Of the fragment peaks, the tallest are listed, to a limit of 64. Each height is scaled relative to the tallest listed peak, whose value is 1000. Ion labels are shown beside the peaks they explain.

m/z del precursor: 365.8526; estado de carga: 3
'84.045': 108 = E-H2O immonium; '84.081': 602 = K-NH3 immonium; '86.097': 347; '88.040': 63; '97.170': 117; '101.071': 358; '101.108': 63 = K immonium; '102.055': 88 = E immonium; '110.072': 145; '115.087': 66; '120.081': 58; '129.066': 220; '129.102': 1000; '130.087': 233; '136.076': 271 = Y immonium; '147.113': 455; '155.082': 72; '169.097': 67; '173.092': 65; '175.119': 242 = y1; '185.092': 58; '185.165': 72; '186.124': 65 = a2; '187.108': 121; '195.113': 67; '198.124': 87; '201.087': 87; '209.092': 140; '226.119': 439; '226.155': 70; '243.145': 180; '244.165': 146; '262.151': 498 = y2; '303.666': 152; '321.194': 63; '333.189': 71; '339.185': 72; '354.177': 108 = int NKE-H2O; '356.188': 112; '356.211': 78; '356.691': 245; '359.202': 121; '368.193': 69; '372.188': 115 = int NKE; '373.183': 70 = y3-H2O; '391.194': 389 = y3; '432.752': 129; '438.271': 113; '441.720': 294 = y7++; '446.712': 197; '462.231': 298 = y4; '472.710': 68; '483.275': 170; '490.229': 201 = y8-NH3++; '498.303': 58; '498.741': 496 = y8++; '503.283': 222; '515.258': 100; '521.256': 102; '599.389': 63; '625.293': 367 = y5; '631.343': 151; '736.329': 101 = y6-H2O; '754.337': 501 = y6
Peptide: VNKEYAESR (secure)
Elemental formula: C46H74N14O17 | Precursor mass error: +0.3 ppm | Share of listed intensity explained: 41% | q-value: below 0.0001 | Taxon: Drosophila melanogaster | Measured neutral mass: 1094.536 Da

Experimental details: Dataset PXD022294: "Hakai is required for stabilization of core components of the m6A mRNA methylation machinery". The origin of the sample is Drosophila melanogaster. Sample conditions: strain: S2R+; material: cells; genotype: control knockdown (lacZ dsRNA). Proteins were subjected to digestion with trypsin. Mass spectrometer: Q Exactive Plus. Fragmentation method: HCD.